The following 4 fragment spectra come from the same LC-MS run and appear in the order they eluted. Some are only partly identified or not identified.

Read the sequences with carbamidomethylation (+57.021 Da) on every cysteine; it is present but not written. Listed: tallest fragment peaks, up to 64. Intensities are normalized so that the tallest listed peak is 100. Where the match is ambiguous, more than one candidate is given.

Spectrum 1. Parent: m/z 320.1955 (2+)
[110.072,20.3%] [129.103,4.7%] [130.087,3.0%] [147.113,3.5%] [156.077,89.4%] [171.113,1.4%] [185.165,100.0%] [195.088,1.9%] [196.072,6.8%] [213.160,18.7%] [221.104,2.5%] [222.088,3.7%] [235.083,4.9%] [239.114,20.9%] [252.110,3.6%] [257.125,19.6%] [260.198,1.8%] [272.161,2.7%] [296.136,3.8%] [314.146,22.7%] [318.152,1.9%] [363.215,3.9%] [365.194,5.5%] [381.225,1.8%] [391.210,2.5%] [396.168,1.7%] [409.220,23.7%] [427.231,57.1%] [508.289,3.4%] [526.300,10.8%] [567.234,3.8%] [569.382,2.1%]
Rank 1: LVLGTH [tentative, 50%]; alternatively LVIGTH [tentative, 50%]
The I/L forms fit the peaks equally well.
Assignments (first sequence):
* 185.165 = a2
* 156.077 = y1
* 427.231 = y4
* 409.220 = y4-H2O
* 314.146 = y3
* 239.114 = y2-H2O
* 110.072 = imm(H)
* 257.125 = y2
* 213.160 = b2
* 526.300 = y5
* 296.136 = y3-H2O
* 508.289 = y5-H2O
* 272.161 = internal LGT
* 171.113 = internal LG

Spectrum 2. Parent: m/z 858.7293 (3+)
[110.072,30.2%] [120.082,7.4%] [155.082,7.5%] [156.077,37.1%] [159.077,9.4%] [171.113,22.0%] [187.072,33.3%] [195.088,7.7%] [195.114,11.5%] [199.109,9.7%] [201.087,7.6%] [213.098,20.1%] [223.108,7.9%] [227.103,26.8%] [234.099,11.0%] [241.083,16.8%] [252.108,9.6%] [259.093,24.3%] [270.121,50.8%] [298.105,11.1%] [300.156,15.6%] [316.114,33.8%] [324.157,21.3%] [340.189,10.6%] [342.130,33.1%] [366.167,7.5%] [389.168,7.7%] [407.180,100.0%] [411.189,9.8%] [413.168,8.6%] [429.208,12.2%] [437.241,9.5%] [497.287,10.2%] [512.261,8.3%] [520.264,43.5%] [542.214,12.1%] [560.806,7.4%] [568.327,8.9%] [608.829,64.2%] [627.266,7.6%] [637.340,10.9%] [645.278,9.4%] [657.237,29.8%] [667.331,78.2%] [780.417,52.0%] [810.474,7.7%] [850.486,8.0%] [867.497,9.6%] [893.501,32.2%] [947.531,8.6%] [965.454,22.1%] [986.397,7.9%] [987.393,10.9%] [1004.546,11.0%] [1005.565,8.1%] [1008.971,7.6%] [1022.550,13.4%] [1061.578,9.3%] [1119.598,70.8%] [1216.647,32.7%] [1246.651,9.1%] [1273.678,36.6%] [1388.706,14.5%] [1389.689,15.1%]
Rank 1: IGEEQ[+0.9840]SPEDAEDGPPELLFIHGGH [confident, 98%]
Theoretical neutral mass: 2573.1558 Da
Precursor mass error: +4.0 ppm
Cleavages seen: 18 of 23
Protein match: Histone-binding protein RBBP4 (RBBP4, Q09028)
Organism: Homo sapiens
Assignments:
* 407.180 = y4
* 667.331 = y6
* 1119.598 = y10
* 608.829 = y11 2+
* 780.417 = y7
* 270.121 = y3
* 520.264 = y5
* 156.077 = y1
* 1273.678 = y12
* 316.114 = internal GEE
* 187.072 = internal GE
* 342.130 = internal PED
* 1216.647 = y11
* 893.501 = y8
* 110.072 = imm(H)
* 657.237 = internal PEDAED
* 227.103 = internal PE
* 259.093 = internal EE
* 965.454 = y18 2+
* 171.113 = b2
* 324.157 = internal PPE
* 213.098 = y2
* 241.083 = internal EE-H2O
* 300.156 = b3
* 1388.706 = y13
* 1022.550 = y9
* 542.214 = internal PEDAE
* 195.114 = internal PP
* 298.105 = internal GEE-H2O
* 637.340 = y12 2+
* 340.189 = internal PEL
* 411.189 = b4-H2O
* 199.109 = internal PE-CO
* 252.108 = y3-H2O
* 437.241 = internal PPEL
* 645.278 = b6
* 159.077 = internal GE-CO
* 413.168 = internal PEDA
* 986.397 = b9
* 195.088 = y2-H2O
* 389.168 = y4-H2O
* 1008.971 = y19 2+
* 627.266 = b6-H2O
* 201.087 = internal AE
* 155.082 = internal GP
* 120.082 = imm(F)

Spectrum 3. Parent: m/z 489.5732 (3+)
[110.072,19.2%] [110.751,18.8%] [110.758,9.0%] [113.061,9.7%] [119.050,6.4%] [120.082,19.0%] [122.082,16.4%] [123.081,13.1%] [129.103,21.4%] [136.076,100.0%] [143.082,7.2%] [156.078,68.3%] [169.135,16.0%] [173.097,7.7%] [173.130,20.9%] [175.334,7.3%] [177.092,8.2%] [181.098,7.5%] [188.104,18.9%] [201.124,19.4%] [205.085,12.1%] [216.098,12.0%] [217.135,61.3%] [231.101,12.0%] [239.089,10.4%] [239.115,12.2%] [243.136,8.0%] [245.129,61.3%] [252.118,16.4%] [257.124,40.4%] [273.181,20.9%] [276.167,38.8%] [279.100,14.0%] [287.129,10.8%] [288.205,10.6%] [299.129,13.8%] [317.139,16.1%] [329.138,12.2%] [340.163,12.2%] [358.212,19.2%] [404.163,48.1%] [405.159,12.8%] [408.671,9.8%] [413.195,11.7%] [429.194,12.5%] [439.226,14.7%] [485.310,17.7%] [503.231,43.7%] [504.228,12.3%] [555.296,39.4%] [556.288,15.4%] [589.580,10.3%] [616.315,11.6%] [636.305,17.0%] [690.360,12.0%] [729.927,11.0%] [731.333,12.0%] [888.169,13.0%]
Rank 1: NTPFLYDLVM[+15.9949]TH [confident, 99%]
Theoretical neutral mass: 1465.6912 Da
Precursor mass error: +4.5 ppm
Cleavages seen: 7 of 11
Assignments:
* 136.076 = imm(Y)
* 156.078 = y1
* 404.163 = y3
* 503.231 = y4
* 257.124 = y2
* 555.296 = b5-H2O
* 358.212 = internal PFL
* 110.072 = imm(H)
* 120.082 = imm(F)
* 188.104 = a2
* 636.305 = internal PFLYD
* 252.118 = y4 2+
* 340.163 = y3-CH4SO
* 239.115 = y2-H2O
* 216.098 = b2
* 731.333 = y6
* 616.315 = y5

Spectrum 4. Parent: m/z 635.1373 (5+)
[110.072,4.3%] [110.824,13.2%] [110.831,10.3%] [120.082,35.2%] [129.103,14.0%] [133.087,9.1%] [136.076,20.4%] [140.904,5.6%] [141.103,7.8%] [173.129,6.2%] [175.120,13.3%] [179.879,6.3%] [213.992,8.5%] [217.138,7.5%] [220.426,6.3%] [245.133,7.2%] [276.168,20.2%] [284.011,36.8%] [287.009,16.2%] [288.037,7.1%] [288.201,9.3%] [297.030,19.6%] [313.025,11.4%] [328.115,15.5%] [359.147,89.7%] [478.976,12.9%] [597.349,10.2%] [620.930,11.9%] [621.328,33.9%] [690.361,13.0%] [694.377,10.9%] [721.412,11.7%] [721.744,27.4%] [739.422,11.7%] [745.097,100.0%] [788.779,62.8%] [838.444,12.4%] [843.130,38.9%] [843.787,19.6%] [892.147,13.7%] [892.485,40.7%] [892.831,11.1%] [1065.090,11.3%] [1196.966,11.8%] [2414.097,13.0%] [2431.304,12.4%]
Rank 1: APDDVFYMATEETRKIRKLLSSSETKR [tentative, 60%]
Assignments:
* 745.097 = y19 3+
* 788.779 = y20 3+
* 892.485 = y22 3+ 13C
* 843.130 = y21 3+
* 120.082 = imm(F)
* 721.744 = y18 3+ 13C
* 136.076 = imm(Y)
* 328.115 = internal PDD
* 892.147 = y22 3+
* 175.120 = y1
* 620.930 = y26 5+
* 721.412 = y18 3+
* 141.103 = a2

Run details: Taxonomy: Homo sapiens. Fragment ions were generated by HCD.